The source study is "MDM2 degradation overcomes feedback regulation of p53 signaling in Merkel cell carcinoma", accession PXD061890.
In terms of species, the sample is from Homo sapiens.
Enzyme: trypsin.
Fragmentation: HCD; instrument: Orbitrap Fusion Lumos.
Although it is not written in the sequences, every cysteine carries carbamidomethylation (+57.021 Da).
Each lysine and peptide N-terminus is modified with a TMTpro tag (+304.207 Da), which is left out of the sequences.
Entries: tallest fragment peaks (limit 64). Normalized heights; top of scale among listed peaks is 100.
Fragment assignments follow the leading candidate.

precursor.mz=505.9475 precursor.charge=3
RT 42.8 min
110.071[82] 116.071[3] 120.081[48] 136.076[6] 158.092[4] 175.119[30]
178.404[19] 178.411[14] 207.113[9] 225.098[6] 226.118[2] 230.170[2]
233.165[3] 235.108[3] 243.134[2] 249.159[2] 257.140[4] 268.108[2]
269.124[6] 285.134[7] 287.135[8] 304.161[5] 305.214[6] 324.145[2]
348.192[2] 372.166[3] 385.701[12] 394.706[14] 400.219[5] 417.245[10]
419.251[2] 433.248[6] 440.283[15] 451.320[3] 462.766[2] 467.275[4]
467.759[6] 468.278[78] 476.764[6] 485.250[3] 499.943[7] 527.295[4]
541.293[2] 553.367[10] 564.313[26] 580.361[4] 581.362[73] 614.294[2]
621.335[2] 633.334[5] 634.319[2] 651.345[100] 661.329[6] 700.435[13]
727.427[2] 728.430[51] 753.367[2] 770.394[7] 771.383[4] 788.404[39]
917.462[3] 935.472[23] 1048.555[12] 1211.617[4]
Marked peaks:
| m/z | ion |
|---|---|
| 175.12 | y(1) +R |
| 304.16 | y(2) +E |
| 417.25 | y(3) +I |
| 564.31 | y(4) +F |
| 651.35 | y(5) +S |
| 788.40 | y(6) +H |
| 394.71 | y(6)++ |
| 935.47 | y(7) +F |
| 1048.56 | y(8) +I |
| 468.28 | b(1) +Y |
| 581.36 | b(2) +I |
| 728.43 | b(3) +F |
| 433.25 | b(4)++ +H |
| 476.76 | b(5)++ +S |
| 158.09 | y(1)-NH3 |
| 287.14 | y(2)-NH3 |
| 400.22 | y(3)-NH3 |
| 633.33 | y(5)-H2O |
| 634.32 | y(5)-NH3 |
| 770.39 | y(6)-H2O |
| 771.38 | y(6)-NH3 |
| 385.70 | y(6)-H2O++ |
| 917.46 | y(7)-H2O |
| 467.76 | b(5)-H2O++ |
| 541.29 | b(6)-H2O++ |
| 440.28 | a(1) |
| 553.37 | a(2) |
| 700.44 | a(3) |
| 499.94 | parent-H2O+++ |
| 207.11 | internal SF-CO |
| 225.10 | internal HS |
| 235.11 | internal SF |
| 243.13 | internal IE |
| 257.14 | internal FH-CO |
| 285.13 | internal FH |
| 348.19 | internal SFI |
| 372.17 | internal FHS |
| 485.25 | internal IFHS |
| 110.07 | Imm-H |
| 120.08 | Imm-F |
| 136.08 | Imm-Y |
| 305.21 | whole tag |
Proposed peptide: YIFHSFIER (near certain, 99%)
Modified residues: only the fixed ones
Molecular formula: C67[13C]7H107N15[15N]2O17
Theoretical neutral mass: 1514.8206 Da
Error: +0.0 ppm
Share of listed intensity explained: 89%
Bond coverage: 8 of 8
Species: Bos taurus
Measured neutral mass: 1514.821 Da
Order not fixed by the main ion series: none